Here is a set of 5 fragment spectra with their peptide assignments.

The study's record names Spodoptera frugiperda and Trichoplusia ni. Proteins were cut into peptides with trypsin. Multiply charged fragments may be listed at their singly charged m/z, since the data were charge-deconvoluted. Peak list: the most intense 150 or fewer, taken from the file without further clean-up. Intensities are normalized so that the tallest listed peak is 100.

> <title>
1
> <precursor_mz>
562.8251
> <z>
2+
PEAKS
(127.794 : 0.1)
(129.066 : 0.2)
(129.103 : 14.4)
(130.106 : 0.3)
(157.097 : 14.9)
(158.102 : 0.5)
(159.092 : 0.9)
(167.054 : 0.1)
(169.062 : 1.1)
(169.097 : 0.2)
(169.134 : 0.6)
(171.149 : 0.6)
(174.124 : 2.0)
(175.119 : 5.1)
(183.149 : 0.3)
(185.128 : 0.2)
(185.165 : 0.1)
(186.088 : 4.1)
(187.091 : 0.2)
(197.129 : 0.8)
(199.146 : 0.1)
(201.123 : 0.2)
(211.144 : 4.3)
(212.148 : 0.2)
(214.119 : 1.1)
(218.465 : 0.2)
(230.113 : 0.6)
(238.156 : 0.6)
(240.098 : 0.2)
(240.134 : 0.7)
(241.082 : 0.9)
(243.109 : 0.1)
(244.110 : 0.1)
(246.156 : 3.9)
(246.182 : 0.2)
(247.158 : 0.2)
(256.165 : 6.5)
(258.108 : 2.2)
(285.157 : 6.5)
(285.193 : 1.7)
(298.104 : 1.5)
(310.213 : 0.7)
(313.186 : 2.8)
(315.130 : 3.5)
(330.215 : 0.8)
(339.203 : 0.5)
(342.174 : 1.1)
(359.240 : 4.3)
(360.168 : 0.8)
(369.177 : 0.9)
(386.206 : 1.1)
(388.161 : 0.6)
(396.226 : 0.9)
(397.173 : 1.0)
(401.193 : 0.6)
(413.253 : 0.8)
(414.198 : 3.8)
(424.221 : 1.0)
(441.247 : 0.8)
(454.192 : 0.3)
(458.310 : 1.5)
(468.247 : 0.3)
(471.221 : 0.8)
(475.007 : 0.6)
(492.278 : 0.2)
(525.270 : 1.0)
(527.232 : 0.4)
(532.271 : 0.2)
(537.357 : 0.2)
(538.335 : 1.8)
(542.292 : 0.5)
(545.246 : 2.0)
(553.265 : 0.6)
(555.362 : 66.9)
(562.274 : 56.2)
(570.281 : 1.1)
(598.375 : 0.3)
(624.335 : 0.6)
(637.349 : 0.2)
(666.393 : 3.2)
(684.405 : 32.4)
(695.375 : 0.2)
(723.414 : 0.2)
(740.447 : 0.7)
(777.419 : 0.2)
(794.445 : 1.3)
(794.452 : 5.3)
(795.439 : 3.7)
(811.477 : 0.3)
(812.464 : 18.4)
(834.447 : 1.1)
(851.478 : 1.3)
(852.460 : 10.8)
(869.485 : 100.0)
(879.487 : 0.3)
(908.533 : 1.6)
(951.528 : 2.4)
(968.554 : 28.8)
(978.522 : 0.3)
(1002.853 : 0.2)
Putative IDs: {"GVVGQEPVLAR": "very strong, 99%"}
Elemental formula: C49H85N15O15; Mass error: +0.6 ppm; Intensity explained: 79%; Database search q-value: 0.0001; Observed mass: 1123.636 Da; Order not shown by the fragments: G1-V2
Annotated peaks: 175.119 y1; 246.156 y2; 359.240 y3; 458.310 y4; 555.362 y5; 684.405 y6; 812.464 y7; 869.485 y8; 968.554 y9; 157.097 b2; 256.165 b3; 313.186 b4; 441.247 b5; 879.487 b9; 538.335 y5-17; 666.393 y6-18; 794.452 y7-18; 795.439 y7-17; 851.478 y8-18; 852.460 y8-17; 951.528 y9-17; 238.156 b3-18; 424.221 b5-17; 553.265 b6-17; 129.103 a2; 285.193 a4; 413.253 a5; 169.134 internal-PV-28; 171.149 internal-VV-28; 185.128 internal-LA; 186.088 internal-GQ; 197.129 internal-PV; 199.146 internal-VV; 230.113 internal-QE-28; 240.098 internal-QE-18; 258.108 internal-QE; 285.157 internal-VGQ; 310.213 internal-PVL; 315.130 internal-GQE; 414.198 internal-VGQE; 130.106 a2 M+1; 158.102 b2 M+1; 187.091 internal-GQ M+1; 247.158 y2 M+1

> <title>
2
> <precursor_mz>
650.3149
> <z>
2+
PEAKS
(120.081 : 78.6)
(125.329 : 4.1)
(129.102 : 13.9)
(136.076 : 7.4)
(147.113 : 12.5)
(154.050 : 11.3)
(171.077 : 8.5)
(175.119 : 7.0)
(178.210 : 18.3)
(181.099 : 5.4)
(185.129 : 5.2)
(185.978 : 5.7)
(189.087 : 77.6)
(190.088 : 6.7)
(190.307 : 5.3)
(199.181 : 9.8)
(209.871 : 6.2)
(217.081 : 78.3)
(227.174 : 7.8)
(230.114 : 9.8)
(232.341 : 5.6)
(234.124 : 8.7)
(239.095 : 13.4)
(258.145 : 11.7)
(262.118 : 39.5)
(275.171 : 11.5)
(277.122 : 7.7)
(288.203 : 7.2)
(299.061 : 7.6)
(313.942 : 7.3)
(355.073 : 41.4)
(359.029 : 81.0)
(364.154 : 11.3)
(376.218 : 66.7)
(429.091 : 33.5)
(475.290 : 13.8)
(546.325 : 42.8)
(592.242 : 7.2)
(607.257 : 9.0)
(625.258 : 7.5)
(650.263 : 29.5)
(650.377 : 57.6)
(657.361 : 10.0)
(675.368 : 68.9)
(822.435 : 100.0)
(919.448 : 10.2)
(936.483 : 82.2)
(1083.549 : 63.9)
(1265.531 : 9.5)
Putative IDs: {"SEFNFEAVTQK": "very strong, 99%"}
Elemental formula: C58H86N14O20; Mass error: +0.7 ppm; Intensity explained: 67%; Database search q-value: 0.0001; Observed mass: 1298.615 Da; Order not shown by the fragments: S1-E2
Annotated peaks: 147.113 y1; 275.171 y2; 376.218 y3; 475.290 y4; 546.325 y5; 675.368 y6; 822.435 y7; 936.483 y8; 1083.549 y9; 217.081 b2; 364.154 b3; 625.258 b5; 129.102 y1-18; 258.145 y2-17; 657.361 y6-18; 919.448 y8-17; 607.257 b5-18; 189.087 a2; 230.114 internal-TQ; 234.124 internal-FN-28; 262.118 internal-FN; 120.081 Imm-F; 190.088 a2 M+1

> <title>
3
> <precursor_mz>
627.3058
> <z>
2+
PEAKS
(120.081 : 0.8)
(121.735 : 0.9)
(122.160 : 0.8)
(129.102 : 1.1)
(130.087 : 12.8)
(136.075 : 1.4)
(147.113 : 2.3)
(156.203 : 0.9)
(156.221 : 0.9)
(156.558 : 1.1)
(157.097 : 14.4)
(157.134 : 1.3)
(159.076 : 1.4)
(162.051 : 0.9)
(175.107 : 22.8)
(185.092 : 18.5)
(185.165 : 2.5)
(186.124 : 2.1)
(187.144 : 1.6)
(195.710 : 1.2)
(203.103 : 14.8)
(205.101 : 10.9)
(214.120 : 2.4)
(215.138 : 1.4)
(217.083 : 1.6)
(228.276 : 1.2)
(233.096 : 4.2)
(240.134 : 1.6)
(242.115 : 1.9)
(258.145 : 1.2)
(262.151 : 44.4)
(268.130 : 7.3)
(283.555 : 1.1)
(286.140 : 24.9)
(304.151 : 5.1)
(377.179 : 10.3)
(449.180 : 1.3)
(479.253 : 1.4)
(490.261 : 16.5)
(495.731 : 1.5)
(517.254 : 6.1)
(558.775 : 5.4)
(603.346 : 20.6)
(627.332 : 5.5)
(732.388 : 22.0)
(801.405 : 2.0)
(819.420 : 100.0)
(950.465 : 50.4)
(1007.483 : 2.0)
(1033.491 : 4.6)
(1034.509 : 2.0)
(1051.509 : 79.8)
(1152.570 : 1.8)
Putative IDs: {"TTTMSEILDSR": "very strong, 99%"}
Elemental formula: C50H88N14O21S; Mass error: +0.1 ppm; Intensity explained: 84%; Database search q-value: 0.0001; Observed mass: 1252.597 Da; Order not shown by the fragments: S10-R11
Annotated peaks: 262.151 y2; 377.179 y3; 490.261 y4; 603.346 y5; 732.388 y6; 819.420 y7; 950.465 y8; 1051.509 y9; 1152.570 y10; 203.103 b2; 304.151 b3; 801.405 y7-18; 1033.491 y9-18; 517.254 y9-18^2+; 185.092 b2-18; 286.140 b3-18; 175.107 a2; 205.101 internal-TM-28; 217.083 internal-SE; 233.096 internal-TM

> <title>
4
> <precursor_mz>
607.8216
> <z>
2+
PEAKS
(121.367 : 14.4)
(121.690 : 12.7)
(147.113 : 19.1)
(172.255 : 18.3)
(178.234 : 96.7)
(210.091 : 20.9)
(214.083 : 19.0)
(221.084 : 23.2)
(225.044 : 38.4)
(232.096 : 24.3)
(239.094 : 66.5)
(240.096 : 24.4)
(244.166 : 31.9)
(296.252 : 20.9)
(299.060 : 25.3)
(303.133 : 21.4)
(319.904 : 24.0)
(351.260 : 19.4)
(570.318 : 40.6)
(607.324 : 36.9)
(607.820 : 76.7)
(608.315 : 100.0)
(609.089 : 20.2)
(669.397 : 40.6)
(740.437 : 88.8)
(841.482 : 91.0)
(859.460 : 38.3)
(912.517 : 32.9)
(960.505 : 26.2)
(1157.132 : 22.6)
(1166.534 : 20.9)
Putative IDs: {"SSGAATAVTPQPK": "very strong, 99%"}
Elemental formula: C51H87N15O19; Mass error: -1.3 ppm; Intensity explained: 35%; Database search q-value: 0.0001; Observed mass: 1213.629 Da; Order not shown by the fragments: S1-G3, T9-Q11
Annotated peaks: 147.113 y1; 244.166 y2; 570.318 y5; 669.397 y6; 740.437 y7; 841.482 y8; 912.517 y9; 232.096 b3; 303.133 b4; 214.083 b3-18

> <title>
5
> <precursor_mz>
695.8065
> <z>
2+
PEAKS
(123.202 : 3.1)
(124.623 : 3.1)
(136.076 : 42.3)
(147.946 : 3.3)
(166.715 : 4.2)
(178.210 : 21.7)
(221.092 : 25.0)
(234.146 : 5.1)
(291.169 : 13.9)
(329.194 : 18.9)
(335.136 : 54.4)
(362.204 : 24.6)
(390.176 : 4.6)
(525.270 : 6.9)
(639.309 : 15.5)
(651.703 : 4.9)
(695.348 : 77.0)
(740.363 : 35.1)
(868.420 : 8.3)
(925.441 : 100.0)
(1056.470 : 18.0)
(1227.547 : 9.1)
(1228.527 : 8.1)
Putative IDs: {"YGNMGQTNYAGSK": "very strong, 99%"}
Elemental formula: C58H87N17O21S; Mass error: +0.1 ppm; Intensity explained: 71%; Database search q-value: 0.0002; Observed mass: 1389.598 Da; Order not shown by the fragments: S12-K13
Annotated peaks: 234.146 y2; 291.169 y3; 362.204 y4; 525.270 y5; 639.309 y6; 740.363 y7; 868.420 y8; 925.441 y9; 1056.470 y10; 1227.547 y12; 221.092 b2; 335.136 b3; 136.076 Imm-Y